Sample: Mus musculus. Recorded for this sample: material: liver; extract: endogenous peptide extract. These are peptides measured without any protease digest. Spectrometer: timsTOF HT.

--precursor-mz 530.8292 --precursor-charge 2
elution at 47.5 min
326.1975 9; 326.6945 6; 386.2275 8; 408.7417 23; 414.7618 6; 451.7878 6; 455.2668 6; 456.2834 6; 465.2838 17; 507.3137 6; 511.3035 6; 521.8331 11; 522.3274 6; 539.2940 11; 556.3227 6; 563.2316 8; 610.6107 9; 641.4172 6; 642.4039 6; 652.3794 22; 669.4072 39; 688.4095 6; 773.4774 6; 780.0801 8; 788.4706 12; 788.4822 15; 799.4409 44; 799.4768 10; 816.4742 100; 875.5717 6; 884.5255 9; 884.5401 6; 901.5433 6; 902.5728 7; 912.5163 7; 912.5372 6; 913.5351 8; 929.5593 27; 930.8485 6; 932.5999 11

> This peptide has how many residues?
9 residues in total.

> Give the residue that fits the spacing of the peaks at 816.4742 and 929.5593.
The two peaks differ by 113.0851; this matches leucine or isoleucine (L/I), residue mass 113.0841.

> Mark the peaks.
b6-NH3^2 = 326.6945 | b7^2 = 408.7417 | b8-H2O^2 = 456.2834 | b8^2 = 465.2838 | b5-NH3 = 539.2940 | b5 = 556.3227 | b6-NH3 = 652.3794 | b6 = 669.4072 | a7 = 788.4822 | b7 = 816.4742 | y7 = 875.5717 | b8-NH3 = 912.5372 | b8 = 929.5593 | y8 = 932.5999

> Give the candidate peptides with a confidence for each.
* QGLRTLFLL | 99%

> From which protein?
Protein AMBP (Ambp, Q07456), residues 2 to 10.